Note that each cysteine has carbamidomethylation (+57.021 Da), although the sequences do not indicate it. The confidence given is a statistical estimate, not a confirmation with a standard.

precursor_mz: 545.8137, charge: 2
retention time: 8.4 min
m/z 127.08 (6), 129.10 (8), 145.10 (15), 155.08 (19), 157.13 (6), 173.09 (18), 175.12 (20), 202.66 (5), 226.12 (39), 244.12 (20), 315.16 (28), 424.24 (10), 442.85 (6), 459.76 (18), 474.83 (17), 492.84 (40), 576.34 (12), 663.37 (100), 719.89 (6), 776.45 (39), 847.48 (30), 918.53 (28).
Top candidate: ATAAISSSVKR (prob. 99%)
Mods: none
Theoretical neutral mass: 1089.6142 Da
Mass error: -1.3 ppm
Bonds covered: 6 of 10
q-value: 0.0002
Peaks accounted for: 175.12 = y1, 576.34 = y5, 663.37 = y6, 776.45 = y7, 847.48 = y8, 424.24 = y8++, 918.53 = y9, 459.76 = y9++, 173.09 = b2, 244.12 = b3, 315.16 = b4, 155.08 = b2-H2O, 226.12 = b3-H2O, 145.10 = a2

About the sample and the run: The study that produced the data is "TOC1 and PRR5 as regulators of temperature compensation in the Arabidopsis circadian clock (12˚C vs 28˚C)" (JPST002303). The specimen is from Arabidopsis thaliana. Peptides were produced with trypsin as the protease. Measured on Orbitrap Exploris 480 (HCD).